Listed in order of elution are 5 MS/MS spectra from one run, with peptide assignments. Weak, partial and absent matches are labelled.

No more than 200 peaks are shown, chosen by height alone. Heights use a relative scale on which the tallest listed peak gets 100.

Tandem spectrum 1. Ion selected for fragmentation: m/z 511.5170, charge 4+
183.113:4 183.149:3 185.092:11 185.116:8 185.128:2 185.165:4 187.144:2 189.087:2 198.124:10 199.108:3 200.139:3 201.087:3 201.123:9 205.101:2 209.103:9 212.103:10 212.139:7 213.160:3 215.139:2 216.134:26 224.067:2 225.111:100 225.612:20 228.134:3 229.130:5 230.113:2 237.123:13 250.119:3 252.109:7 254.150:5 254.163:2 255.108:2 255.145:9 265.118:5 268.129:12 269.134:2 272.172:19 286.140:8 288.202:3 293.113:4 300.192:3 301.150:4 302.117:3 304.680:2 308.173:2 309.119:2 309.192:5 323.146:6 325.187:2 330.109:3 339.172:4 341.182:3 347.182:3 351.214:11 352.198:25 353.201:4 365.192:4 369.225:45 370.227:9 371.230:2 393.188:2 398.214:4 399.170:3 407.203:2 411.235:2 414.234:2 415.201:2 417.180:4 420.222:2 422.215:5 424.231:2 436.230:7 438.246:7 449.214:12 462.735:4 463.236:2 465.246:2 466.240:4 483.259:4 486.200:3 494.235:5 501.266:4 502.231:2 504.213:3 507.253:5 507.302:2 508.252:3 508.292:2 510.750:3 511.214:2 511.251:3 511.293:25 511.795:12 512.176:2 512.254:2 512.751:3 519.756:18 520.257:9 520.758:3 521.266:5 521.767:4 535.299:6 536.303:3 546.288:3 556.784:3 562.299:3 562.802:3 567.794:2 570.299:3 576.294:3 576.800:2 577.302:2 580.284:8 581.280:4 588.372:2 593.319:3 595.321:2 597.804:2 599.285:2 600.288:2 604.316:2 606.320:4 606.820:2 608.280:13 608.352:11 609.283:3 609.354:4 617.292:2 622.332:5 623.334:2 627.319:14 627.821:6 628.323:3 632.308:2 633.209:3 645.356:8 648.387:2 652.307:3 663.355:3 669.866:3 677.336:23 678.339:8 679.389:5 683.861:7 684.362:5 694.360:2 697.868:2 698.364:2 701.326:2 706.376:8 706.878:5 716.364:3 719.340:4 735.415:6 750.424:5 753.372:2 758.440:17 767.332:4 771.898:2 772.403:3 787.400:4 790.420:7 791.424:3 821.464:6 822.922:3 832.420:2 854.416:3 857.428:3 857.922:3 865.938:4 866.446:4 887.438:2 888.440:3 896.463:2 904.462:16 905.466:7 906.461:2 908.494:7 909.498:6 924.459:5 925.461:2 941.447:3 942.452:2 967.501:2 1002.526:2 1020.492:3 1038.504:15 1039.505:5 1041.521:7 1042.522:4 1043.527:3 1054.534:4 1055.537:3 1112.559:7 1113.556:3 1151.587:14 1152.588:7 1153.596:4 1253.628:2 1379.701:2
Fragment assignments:
225.111	y4-NH3^2
369.225	y3
216.134	b2
352.198	y3-NH3
677.336	y6
225.612	y4-NH3^2 M+1
272.172	y2
904.462	y8
627.319	b12^2
268.129	internal-PST-H2O
449.214	y4-NH3
351.214	y3-H2O
185.092	internal-PS
198.124	b2-H2O
212.103	internal-PN
201.123	internal-SL
370.227	y3 M+1
255.145	y2-NH3
209.103	internal-AH
580.284	y5
678.339	y6 M+1
286.140	internal-PST
706.376	y13^2
185.116	y3^2
683.861	b13^2
905.466	y8 M+1
252.109	internal-HN
1041.521	y9
1112.559	y10
790.420	y7
436.230	internal-AHNL
627.821	b12^2 M+1
323.146	internal-AHN
706.878	y13^2 M+1
684.362	b13^2 M+1
422.215	internal-VAHN
865.938	y16^2
185.165	internal-LV-CO
606.320	y11^2
483.259	b5-H2O
866.446	y16^2 M+1
353.201	y3-NH3 M+1
183.113	internal-SL-H2O
365.192	internal-HNL
466.240	y4
501.266	b5
417.180	internal-PSTM
719.340	b7
1042.522	y9 M+1
339.172	y6^2
570.299	b11^2
857.428	y16-NH3^2
556.784	y10^2
628.323	b12^2 M+2
300.192	internal-SLV
791.424	y7 M+1
228.134	internal-NL
1113.556	y10 M+1
857.922	y16-NH3^2 M+1
199.108	b2-NH3
504.213	internal-PSTMS
1043.527	y9 M+2
200.139	internal-NL-CO
772.403	y14^2 M+1
213.160	internal-LV
604.316	a6
325.187	internal-NLP
309.119	internal-PNN[Ammonia-loss]
697.868	y13-NH3^2
698.364	y13-NH3^2 M+1
701.326	b7-H2O
606.820	y11^2 M+1
269.134	internal-PST-H2O M+1
632.308	b6
414.234	internal-KPST
308.173	internal-VAH
254.163	y2-H2O
832.420	b8
597.804	y11-NH3^2
887.438	y8-NH3
617.292	internal-PSTMSL
1002.526	b10
771.898	y14^2
1253.628	b12
371.230	internal-SLVA
189.087	internal-ST
Top candidate: SKPSTMSLVAHNLPNN[Ammonia-loss]PPR
Est. probability: 70%
Neutral mass: 2042.039 Da

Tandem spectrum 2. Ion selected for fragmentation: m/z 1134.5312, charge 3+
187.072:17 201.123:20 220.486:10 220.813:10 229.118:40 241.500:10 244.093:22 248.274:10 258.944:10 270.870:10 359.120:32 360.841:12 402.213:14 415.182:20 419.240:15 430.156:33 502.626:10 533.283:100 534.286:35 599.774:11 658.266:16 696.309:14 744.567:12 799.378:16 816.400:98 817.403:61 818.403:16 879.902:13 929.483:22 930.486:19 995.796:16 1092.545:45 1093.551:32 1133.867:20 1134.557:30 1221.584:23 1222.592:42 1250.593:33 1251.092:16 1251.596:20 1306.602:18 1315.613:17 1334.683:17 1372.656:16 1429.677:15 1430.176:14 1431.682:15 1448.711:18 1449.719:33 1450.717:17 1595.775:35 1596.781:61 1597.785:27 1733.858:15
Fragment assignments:
533.283	y4
816.400	y7
817.403	y7 M+1
1596.781	y13 M+1
1092.545	y9
1222.592	y10 M+1
229.118	b2
534.286	y4 M+1
1595.775	y13
1449.719	y12 M+1
359.120	internal-DADG
1093.551	y9 M+1
1597.785	y13 M+2
1221.584	y10
244.093	internal-NE
929.483	y8
415.182	b4
201.123	a2
930.486	y8 M+1
1448.711	y12
1334.683	y11
1450.717	y12 M+2
187.072	internal-DA
818.403	y7 M+2
658.266	b7
799.378	y7-NH3
419.240	y3
1431.682	y12-NH3
402.213	y3-NH3
Top candidate: LDADGADIEGSKNENHHFNLEYLPADNPFR picked at isotope +3
Est. probability: 60%
Other possibilities: LDADGADIEGSKNEN[Deamidated]HHFNLEYLPADNPFR picked at isotope +2 (confidence 15%); LDADGADIEGSKN[Deamidated]ENHHFNLEYLPADNPFR picked at isotope +2 (confidence 10%)
Either deamidation, or the instrument picked a heavier isotope.
Neutral mass: 3400.572 Da (M+3 peak)

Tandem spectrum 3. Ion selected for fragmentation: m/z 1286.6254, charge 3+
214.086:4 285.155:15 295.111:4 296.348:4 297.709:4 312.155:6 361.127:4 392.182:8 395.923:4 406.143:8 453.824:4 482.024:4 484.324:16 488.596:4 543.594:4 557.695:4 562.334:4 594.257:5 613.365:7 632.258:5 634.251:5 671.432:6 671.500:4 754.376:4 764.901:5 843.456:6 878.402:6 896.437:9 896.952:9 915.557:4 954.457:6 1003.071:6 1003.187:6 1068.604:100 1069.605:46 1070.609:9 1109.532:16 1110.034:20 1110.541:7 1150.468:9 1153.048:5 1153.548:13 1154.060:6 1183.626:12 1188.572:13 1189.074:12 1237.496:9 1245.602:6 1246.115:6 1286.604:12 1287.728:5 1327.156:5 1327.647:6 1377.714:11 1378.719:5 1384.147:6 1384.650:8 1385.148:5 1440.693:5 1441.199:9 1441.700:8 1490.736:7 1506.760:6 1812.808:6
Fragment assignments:
1068.604	y9
1069.605	y9 M+1
1110.034	y20^2 M+1
1109.532	y20^2
484.324	y4
285.155	b3
1188.572	y22^2
1153.548	y21^2 M+1
1189.074	y22^2 M+1
1183.626	y10
1377.714	y12
1070.609	y9 M+2
1441.199	y26^2 M+1
896.437	y16^2
1384.650	y25^2 M+1
392.182	internal-IDY
1441.700	y26^2 M+2
613.365	y5
1110.541	y20^2 M+2
1384.147	y25^2
1506.760	y13
843.456	y7
878.402	b8
312.155	internal-PVD
1378.719	y12 M+1
1153.048	y21^2
1440.693	y26^2
1385.148	y25^2 M+2
295.111	internal-FM[Oxidation]
Top candidate: GVQFM[Oxidation]LDAVIDYLASPVDDGEVEGHDPKTEEPIVR picked at isotope +1
Est. probability: 90%
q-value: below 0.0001
Neutral mass: 3856.854 Da (M+1 peak)

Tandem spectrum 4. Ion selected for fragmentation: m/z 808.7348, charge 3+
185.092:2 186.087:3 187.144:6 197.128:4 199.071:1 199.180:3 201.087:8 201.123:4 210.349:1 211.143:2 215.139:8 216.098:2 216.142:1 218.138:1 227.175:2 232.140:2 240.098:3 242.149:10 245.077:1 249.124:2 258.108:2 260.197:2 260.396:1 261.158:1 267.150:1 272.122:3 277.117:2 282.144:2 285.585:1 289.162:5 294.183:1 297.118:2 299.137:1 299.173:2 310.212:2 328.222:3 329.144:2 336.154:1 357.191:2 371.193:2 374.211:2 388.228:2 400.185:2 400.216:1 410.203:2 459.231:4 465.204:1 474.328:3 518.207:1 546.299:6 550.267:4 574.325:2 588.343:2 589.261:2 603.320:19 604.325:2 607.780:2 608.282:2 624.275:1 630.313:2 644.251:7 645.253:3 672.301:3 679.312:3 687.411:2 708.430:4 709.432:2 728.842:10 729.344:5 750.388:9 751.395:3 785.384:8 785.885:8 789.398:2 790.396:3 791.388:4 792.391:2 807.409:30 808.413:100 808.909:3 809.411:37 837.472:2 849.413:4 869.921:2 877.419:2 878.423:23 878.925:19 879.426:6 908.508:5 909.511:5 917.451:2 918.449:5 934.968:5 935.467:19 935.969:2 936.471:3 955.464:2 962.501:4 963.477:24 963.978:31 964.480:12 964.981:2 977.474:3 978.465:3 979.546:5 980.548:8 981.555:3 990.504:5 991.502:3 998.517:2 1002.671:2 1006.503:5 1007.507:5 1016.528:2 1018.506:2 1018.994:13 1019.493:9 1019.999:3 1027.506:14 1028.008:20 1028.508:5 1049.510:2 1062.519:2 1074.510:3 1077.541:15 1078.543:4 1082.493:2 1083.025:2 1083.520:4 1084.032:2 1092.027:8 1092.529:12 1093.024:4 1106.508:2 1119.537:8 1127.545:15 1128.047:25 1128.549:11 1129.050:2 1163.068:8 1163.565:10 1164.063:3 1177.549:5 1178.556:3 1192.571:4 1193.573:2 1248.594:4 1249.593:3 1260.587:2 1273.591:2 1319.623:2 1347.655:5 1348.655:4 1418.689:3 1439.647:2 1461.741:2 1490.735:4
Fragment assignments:
963.978	y19^2 M+1
1128.047	y22^2 M+1
963.477	y19^2
878.423	y17^2
1028.008	y20^2 M+1
935.467	y10
603.320	y7
878.925	y17^2 M+1
1077.541	y12
1127.545	y22^2
1027.506	y20^2
1018.994	y20-NH3^2
1092.529	y21^2 M+1
964.480	y19^2 M+2
1128.549	y22^2 M+2
1163.565	y23^2 M+1
728.842	y15^2
242.149	b3
1019.493	y20-NH3^2 M+1
750.388	y8
785.384	y16^2
1092.027	y21^2
1163.068	y23^2
785.885	y16^2 M+1
201.087	internal-AE
879.426	y17^2 M+2
546.299	y6
918.449	y10-NH3
1028.508	y20^2 M+2
729.344	y15^2 M+1
1006.503	y11
1007.507	y11 M+1
1347.655	b12
934.968	y18^2
289.162	y3
1083.520	y21-NH3^2
1078.543	y12 M+1
1348.655	b12 M+1
1192.571	y13
201.123	internal-TV
1093.024	y21^2 M+2
459.231	y10-H2O^2
1019.999	y20-NH3^2 M+2
672.301	y14^2
936.471	y10 M+1
1164.063	y23^2 M+2
272.122	internal-AAE
1418.689	b13
199.180	internal-IL-CO
186.087	internal-QG
751.395	y8 M+1
240.098	internal-EQ-H2O
604.325	y7 M+1
1129.050	y22^2 M+3
258.108	internal-EQ
964.981	y19^2 M+3
1439.647	y15-NH3
1018.506	y20-H2O^2
400.185	internal-AAEQ
227.175	internal-IL
917.451	y10-H2O
371.193	b4
357.191	internal-GLW
299.173	internal-QGL
1193.573	y13 M+1
232.140	y2
1083.025	y21-H2O^2
789.398	y9-H2O
329.144	internal-AEQ
216.098	internal-GGT
388.228	y4
Top candidate: VAAEQGLWILEDAAQGFGGTVGGR with a sodium ion in place of a proton (+21.982 Da) (unlocalised)
Est. probability: 90%
Neutral mass: 2423.183 Da

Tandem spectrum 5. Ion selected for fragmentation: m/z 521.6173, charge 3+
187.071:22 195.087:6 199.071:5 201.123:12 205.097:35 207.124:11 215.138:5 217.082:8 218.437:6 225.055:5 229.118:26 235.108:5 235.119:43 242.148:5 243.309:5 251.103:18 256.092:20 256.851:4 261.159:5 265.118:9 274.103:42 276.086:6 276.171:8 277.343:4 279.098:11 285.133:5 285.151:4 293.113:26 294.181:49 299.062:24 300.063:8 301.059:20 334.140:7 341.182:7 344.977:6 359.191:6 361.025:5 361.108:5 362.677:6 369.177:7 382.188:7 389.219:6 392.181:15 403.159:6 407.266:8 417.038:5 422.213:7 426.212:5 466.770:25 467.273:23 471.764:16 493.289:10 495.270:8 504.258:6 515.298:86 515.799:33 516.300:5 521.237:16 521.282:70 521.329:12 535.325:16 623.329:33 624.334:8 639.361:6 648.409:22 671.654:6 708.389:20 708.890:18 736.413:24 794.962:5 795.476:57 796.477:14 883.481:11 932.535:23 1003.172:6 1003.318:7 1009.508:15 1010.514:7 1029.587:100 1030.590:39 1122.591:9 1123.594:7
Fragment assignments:
1029.587	y9
515.298	y9^2
795.476	y7
294.181	y2
235.119	internal-PH
274.103	internal-GES
1030.590	y9 M+1
205.097	b2
515.799	y9^2 M+1
623.329	internal-PHFLGA
466.770	y8^2
467.273	y8^2 M+1
932.535	y8
648.409	y6
187.071	internal-GE
256.092	internal-GES-H2O
708.389	y13^2
708.890	y13^2 M+1
535.325	y5
796.477	y7 M+1
201.123	internal-SI
207.124	internal-PH-CO
276.171	y2-H2O
217.082	internal-ES
624.334	internal-PHFLGA M+1
495.270	internal-IPHF
407.266	y3
334.140	b3
382.188	internal-PHF
389.219	internal-FLGA
403.159	b4-H2O
516.300	y9^2 M+2
261.159	internal-FL
285.133	internal-HF
199.071	internal-ES-H2O
242.148	internal-LGA
Top candidate: FGESIPHFLGAIFK
Est. probability: 99%
Mass error: +0.5 ppm
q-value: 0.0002
Neutral mass: 1561.830 Da

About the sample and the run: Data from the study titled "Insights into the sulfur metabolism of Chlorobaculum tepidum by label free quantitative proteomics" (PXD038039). Sampled organism(s): Chlorobaculum tepidum TLS. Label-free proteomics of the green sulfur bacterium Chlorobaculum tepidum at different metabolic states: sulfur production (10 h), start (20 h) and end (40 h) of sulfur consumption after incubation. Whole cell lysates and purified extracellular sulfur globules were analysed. Sample conditions: material: whole cell lysate; time: 20 hours post incubation. Proteins were subjected to digestion with trypsin. Fragmentation type: HCD.